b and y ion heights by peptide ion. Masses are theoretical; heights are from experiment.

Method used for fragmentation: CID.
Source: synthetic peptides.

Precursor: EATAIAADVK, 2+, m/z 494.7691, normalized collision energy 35
147.113 1 y1+
201.087 2 b2+
246.181 6 y2+
302.135 2 b3+
361.208 9 y3+
373.172 2 b4+
394.729 6 y8++
430.248 3 y9++
432.245 17 y4+
486.256 13 b5+
503.282 100 y5+
557.293 3 b6+
616.366 29 y6+
628.330 2 b7+
687.404 7 y7+
743.357 2 b8+
788.451 8 y8+
842.425 3 b9+

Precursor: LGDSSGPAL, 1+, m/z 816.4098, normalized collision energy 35
286.140 3 b3+
300.192 40 y3+
357.213 44 y4+
373.172 4 b4+
444.245 31 y5+
460.204 11 b5+
517.225 30 b6+
531.277 21 y6+
614.278 6 b7+
646.304 11 y7+
685.315 100 b8+
703.326 14 y8+

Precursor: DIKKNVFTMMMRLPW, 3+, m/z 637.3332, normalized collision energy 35
205.097 2 y1+
229.118 2 b2+
302.150 24 y2+
351.691 2 y5++
415.234 6 y3+
417.212 3 y6++
423.248 2 b7++
473.771 3 b8++
482.732 4 y7++
485.308 1 b4+
533.256 2 y8++
539.292 6 b9++
571.335 10 y4+
599.351 35 b5+
604.812 7 b10++
606.790 2 y9++
670.332 3 b11++
698.420 3 b6+
702.376 35 y5+
748.383 18 b12++
777.393 4 y12++
804.925 100 b13++
833.416 33 y6+
841.441 14 y13++
845.488 6 b7+
853.451 6 b14++
946.536 3 b8+
964.457 15 y7+
1065.504 11 y8+
1077.576 1 b9+

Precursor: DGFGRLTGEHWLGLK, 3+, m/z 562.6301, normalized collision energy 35
317.218 9 y3+
377.146 37 b4+
430.302 12 y4+
470.256 9 y8++
520.780 6 y9++
533.247 6 b5+
535.754 25 b10++
616.382 44 y5+
628.794 28 b11++
646.331 6 b6+
655.372 3 y11++
683.883 72 y12++
685.336 25 b12++
713.847 100 b13++
747.378 9 b7+
753.441 16 y6+
757.417 44 y13++
770.389 50 b14++
785.928 9 y14++
933.442 19 b9+
939.505 6 y8+
1070.501 3 b10+

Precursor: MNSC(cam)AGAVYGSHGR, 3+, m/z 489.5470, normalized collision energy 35
228.619 8 y4++
232.140 2 y2+
246.091 18 b2+
257.130 3 y5++
333.123 5 b3+
338.662 12 y6++
369.199 3 y3+
388.196 5 y7++
423.714 3 y8++
452.225 18 y9++
456.231 5 y4+
513.253 13 y5+
567.759 24 y11++
611.275 100 y12++
668.297 54 y13++
676.316 17 y6+
692.249 3 b7+
775.385 4 y7+
791.317 3 b8+
903.443 1 y9+

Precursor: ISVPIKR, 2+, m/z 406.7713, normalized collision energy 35
175.119 4 y1+
201.123 8 b2+
257.179 14 y4++
300.192 2 b3+
303.214 2 y2+
306.713 32 y5++
350.229 14 y6++
397.245 19 b4+
416.298 2 y3+
513.351 100 y4+
612.419 14 y5+
699.451 11 y6+

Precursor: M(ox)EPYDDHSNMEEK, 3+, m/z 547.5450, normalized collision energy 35
276.155 3 y2+
277.085 6 b2+
437.690 2 y7++
495.203 14 y8++
496.177 3 b8++
536.238 20 y4+
537.201 2 b4+
634.248 4 y10++
652.228 5 b5+
683.240 100 b11++
737.313 2 y6+
747.296 3 y12++

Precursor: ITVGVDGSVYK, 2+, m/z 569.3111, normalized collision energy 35
215.139 24 b2+
310.176 6 y2+
314.207 1 b3+
371.229 9 b4+
384.200 1 y7++
409.245 2 y3+
462.245 61 y9++
470.297 13 b5+
496.277 3 y4+
512.769 8 y10++
553.298 17 y5+
585.324 7 b6+
668.325 54 y6+
767.393 20 y7+
824.415 82 y8+
828.446 2 b9+
923.483 100 y9+
991.509 2 b10+
1024.531 10 y10+

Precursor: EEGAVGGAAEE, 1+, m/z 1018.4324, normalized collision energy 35
348.140 4 y3+
387.151 3 b4+
419.177 3 y4+
476.199 2 y5+
486.219 3 b5+
533.220 60 y6+
543.241 7 b6+
600.262 8 b7+
632.289 28 y7+
671.299 34 b8+
703.326 7 y8+
742.337 45 b9+
760.347 26 y9+
871.379 100 b10+
889.390 6 y10+